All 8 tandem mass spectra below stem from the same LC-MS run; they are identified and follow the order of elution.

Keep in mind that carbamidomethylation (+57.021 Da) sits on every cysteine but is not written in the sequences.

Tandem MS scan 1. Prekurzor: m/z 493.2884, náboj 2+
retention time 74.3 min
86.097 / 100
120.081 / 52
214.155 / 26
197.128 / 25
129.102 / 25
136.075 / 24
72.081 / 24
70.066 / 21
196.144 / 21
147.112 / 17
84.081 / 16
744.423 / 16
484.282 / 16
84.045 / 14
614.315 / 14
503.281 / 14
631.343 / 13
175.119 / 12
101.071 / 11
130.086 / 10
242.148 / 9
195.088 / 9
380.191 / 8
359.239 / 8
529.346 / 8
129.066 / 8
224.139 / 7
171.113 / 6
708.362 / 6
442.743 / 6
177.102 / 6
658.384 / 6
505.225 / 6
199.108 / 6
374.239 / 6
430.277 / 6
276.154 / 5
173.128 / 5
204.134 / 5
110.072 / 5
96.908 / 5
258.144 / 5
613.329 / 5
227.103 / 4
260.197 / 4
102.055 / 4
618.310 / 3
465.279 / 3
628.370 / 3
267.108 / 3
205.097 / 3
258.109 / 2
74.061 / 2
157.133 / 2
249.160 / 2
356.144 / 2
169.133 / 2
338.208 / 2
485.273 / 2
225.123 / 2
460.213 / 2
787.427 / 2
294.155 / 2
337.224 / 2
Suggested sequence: QILQENLK (95%)
Fragment ions: y1 = 147.112; y2 = 260.197; y3 = 374.239; y4 = 503.281; y5 = 631.343; y6 = 744.423; b2 = 242.148; y1-18 = 129.102; y1-17 = 130.086; y4-18 = 485.273; y5-18 = 613.329; y5-17 = 614.315; b2-18 = 224.139; b2-17 = 225.123; b3-18 = 337.224; b3-17 = 338.208; b4-18 = 465.279; b6-18 = 708.362; a1 = 101.071; a2 = 214.155; precursor-18^2+ = 484.282; int. QE = 258.109; Imm-E-18 = 84.045; Imm-K-17 = 84.081; Imm-L/I = 86.097; Imm-E = 102.055

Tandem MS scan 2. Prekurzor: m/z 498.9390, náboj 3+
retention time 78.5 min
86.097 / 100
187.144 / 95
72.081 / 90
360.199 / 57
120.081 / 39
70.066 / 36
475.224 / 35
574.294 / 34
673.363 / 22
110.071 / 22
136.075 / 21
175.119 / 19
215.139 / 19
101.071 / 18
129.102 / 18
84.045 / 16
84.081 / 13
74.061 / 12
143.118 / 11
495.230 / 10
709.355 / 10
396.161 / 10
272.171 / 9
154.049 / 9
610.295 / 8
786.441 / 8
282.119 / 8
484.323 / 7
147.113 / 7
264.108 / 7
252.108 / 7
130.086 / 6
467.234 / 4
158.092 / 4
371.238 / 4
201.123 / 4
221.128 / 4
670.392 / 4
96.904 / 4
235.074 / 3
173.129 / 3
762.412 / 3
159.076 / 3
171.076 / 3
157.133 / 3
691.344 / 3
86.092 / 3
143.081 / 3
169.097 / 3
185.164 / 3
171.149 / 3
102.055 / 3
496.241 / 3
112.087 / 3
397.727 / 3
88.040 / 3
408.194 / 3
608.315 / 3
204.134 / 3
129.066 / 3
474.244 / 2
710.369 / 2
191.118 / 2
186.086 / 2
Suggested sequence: TLSGHNVLVVDGQR (99%)
Fragment ions: y1 = 175.119; y3 = 360.199; y4 = 475.224; y5 = 574.294; y6 = 673.363; y7 = 786.441; b2 = 215.139; b6 = 610.295; b7 = 709.355; y1-17 = 158.092; a1 = 74.061; a2 = 187.144; int. LS-28 = 173.129; int. GQ = 186.086; int. LS = 201.123; int. HN = 252.108; int. SGH-18 = 264.108; int. SGH = 282.119; int. SGHN = 396.161; Imm-V = 72.081; Imm-Q-17 = 84.045; Imm-L/I = 86.097; Imm-D = 88.040; Imm-Q = 101.071; Imm-H = 110.071; Imm-R-17 = 112.087

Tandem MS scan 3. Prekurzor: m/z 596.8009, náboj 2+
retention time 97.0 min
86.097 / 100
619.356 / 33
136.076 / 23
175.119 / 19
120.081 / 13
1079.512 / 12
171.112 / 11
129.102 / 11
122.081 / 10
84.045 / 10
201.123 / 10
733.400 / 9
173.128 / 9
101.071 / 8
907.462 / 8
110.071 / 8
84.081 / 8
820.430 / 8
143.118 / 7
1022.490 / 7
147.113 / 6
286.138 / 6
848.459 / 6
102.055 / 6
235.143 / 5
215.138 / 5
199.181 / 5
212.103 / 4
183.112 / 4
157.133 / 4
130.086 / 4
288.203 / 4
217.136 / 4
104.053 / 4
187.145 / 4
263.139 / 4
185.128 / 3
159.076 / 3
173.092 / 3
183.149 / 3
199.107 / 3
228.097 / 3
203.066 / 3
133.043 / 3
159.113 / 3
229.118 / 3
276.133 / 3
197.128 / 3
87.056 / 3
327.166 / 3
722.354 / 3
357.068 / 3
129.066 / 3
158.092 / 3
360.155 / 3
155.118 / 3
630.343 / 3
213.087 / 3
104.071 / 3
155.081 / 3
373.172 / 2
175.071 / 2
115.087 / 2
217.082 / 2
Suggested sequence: IGDSSNPSFLR (99%)
Fragment ions: y1 = 175.119; y2 = 288.203; y5 = 619.356; y6 = 733.400; y7 = 820.430; y8 = 907.462; y9 = 1022.490; y10 = 1079.512; b2 = 171.112; b3 = 286.138; b4 = 373.172; y1-17 = 158.092; a2 = 143.118; int. SS = 175.071; int. DS = 203.066; int. NP = 212.103; Imm-L/I = 86.097; Imm-N = 87.056; Imm-F = 120.081

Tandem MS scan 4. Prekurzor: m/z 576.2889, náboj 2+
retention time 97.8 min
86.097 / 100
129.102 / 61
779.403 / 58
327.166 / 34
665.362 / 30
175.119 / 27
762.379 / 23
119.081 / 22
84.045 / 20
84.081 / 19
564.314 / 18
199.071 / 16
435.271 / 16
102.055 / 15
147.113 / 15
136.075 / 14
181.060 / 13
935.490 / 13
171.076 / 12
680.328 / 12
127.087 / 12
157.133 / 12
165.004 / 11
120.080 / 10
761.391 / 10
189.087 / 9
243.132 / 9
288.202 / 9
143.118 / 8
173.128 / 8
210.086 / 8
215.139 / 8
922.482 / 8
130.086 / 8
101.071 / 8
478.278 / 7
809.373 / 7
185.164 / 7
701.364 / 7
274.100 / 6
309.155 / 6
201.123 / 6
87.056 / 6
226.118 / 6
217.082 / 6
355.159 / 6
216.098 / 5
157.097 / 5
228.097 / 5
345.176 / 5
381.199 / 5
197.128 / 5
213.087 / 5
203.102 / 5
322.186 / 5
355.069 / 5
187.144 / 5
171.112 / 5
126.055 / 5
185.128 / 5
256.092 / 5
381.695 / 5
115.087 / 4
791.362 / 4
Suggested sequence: ESGVNTEFLR (99%)
Fragment ions: y1 = 175.119; y2 = 288.202; y3 = 435.271; y4 = 564.314; y5 = 665.362; y6 = 779.403; y8 = 935.490; b2 = 217.082; b3 = 274.100; y6-18 = 761.391; y6-17 = 762.379; y6-18^2+ = 381.199; y6-17^2+ = 381.695; b2-18 = 199.071; b3-18 = 256.092; b4-18 = 355.159; a1 = 102.055; a2 = 189.087; int. GV-28 = 129.102; int. GV = 157.097; int. NT = 216.098; Imm-E-18 = 84.045; Imm-L/I = 86.097; Imm-N = 87.056; Imm-F = 120.080

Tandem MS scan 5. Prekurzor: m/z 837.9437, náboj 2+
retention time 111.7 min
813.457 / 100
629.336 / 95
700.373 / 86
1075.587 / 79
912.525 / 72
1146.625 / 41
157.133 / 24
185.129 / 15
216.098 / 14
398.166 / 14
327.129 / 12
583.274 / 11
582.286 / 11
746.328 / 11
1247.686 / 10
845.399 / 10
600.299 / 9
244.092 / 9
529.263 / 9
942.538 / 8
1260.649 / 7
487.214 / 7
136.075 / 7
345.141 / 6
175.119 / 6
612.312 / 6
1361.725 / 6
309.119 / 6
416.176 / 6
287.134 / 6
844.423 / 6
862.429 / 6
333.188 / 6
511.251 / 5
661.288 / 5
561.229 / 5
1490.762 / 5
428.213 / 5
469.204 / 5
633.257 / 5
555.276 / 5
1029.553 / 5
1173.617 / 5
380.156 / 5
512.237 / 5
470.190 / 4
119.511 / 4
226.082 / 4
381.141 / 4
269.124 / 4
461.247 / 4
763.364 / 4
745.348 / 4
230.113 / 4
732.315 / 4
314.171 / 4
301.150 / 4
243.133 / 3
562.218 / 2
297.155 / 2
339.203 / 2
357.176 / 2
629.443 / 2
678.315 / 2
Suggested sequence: AIENTAYVIAPAQTGR (99%)
Fragment ions: y1 = 175.119; y3 = 333.188; y4 = 461.247; y6 = 629.336; y7 = 700.373; y8 = 813.457; y9 = 912.525; y10 = 1075.587; y11 = 1146.625; y13 = 1361.725; y14 = 1490.762; b2 = 185.129; b3 = 314.171; b4 = 428.213; b5 = 529.263; b6 = 600.299; b7 = 763.364; b8 = 862.429; y6-17 = 612.312; b5-18 = 511.251; b5-17 = 512.237; b6-18 = 582.286; b6-17 = 583.274; b7-18 = 745.348; b7-17 = 746.328; b8-18 = 844.423; b8-17 = 845.399; a2 = 157.133; int. NT = 216.098; int. EN-18 = 226.082; int. QT = 230.113; int. IE = 243.133; int. EN = 244.092; int. NTA-18 = 269.124; int. NTA = 287.134; int. PAQ = 297.155; int. AQT = 301.150; int. ENT-18 = 327.129; int. ENT = 345.141; int. IEN = 357.176; int. ENTA = 416.176; Imm-Y = 136.075

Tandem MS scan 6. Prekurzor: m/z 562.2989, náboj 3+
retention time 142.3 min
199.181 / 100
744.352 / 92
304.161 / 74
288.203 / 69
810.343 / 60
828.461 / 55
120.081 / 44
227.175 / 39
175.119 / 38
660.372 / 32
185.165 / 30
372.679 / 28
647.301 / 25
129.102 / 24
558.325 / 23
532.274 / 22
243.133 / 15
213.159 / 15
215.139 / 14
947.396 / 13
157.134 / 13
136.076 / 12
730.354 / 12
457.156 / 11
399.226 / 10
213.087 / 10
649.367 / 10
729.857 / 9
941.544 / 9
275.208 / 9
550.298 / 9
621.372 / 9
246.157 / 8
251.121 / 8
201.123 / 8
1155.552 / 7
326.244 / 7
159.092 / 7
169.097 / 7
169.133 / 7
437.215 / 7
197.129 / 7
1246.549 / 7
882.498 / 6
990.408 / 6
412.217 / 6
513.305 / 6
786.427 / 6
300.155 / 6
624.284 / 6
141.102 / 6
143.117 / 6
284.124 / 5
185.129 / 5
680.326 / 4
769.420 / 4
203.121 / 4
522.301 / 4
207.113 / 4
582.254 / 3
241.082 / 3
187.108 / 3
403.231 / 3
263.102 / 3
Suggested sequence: IIVIEGLHPMYDER (90%)
Fragment ions: y1 = 175.119; y2 = 304.161; y4 = 582.254; y6 = 810.343; y7 = 947.396; y10 = 1246.549; y11^2+ = 680.326; y12^2+ = 729.857; b2 = 227.175; b3 = 326.244; a2 = 199.181; int. IEG = 300.155; int. VIEG = 399.226; int. EGLH = 437.215; Imm-Y = 136.076; y12^2+ isotope = 730.354

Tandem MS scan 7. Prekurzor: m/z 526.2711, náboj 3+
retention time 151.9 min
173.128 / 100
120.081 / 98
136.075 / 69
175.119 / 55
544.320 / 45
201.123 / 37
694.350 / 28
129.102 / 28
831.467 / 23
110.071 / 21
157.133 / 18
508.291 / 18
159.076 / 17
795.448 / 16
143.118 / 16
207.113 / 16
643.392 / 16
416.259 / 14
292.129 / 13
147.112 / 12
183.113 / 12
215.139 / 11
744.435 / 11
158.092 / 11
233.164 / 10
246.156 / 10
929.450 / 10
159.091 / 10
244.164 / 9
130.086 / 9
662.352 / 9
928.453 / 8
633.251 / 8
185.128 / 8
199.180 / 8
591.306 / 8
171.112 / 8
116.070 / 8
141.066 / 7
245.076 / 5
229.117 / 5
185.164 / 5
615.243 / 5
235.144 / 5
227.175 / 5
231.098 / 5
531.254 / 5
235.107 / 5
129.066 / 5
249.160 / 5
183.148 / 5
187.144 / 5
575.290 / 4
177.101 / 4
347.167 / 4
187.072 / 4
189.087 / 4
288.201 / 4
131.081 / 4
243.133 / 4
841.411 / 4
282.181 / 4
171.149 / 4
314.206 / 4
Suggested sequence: SLEDMGISTVQQLR (99%)
Fragment ions: y1 = 175.119; y2 = 288.201; y3 = 416.259; y4 = 544.320; y5 = 643.392; y6 = 744.435; y7 = 831.467; b2 = 201.123; b6 = 633.251; y1-17 = 158.092; b2-18 = 183.113; b6-18 = 615.243; a2 = 173.128

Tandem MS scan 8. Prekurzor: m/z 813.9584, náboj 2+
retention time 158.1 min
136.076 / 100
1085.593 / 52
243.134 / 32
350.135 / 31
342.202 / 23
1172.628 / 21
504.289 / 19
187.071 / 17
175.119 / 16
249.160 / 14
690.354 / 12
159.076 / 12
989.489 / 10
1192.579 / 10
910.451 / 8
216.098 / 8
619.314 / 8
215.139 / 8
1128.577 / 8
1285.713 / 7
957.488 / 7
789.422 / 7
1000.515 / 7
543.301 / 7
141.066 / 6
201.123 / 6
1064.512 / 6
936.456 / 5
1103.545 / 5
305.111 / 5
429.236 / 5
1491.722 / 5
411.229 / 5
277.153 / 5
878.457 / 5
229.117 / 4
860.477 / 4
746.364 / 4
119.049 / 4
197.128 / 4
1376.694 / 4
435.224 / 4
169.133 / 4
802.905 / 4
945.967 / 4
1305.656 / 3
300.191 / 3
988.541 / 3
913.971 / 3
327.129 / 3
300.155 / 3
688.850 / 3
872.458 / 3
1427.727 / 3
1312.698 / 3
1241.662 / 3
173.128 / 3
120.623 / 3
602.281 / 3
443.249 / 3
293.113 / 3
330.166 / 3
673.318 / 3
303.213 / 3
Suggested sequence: IEVLSPGASAVILSDR (90%)
Fragment ions: y1 = 175.119; y8 = 860.477; y10 = 988.541; y11 = 1085.593; y11^2+ = 543.301; y12 = 1172.628; y13 = 1285.713; b2 = 243.134; b3 = 342.202; a2 = 215.139; int. GAS = 216.098; int. VLS = 300.191; int. EVLS = 429.236
Another precursor seems to contribute: GEYLSASQLDALQQM[Oxidation]VADSNKR, 3+, precursor 814.06. Ions: b2 = 187.071; y2 = 303.213; b3 = 350.135; y4 = 504.289; y5 = 619.314; y6 = 690.354; y7 = 789.422; y8 = 936.456; y9 = 1064.512; y10 = 1192.579; y11 = 1305.656; y12 = 1376.694; y13 = 1491.722

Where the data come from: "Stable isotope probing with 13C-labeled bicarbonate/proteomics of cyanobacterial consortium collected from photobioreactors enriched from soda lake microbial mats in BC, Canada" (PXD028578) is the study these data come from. The sample: organism: cyanobacterial consortium (Candidatus Phormidium alkaliphilum with heterotrophic bacteria); material: cell pellet; treatment: 13C-bicarbonate (2% 13C); setting: stirred photobioreactor, 16:8 h light:dark. Proteolysis: trypsin. Instrument: Q Exactive, HCD.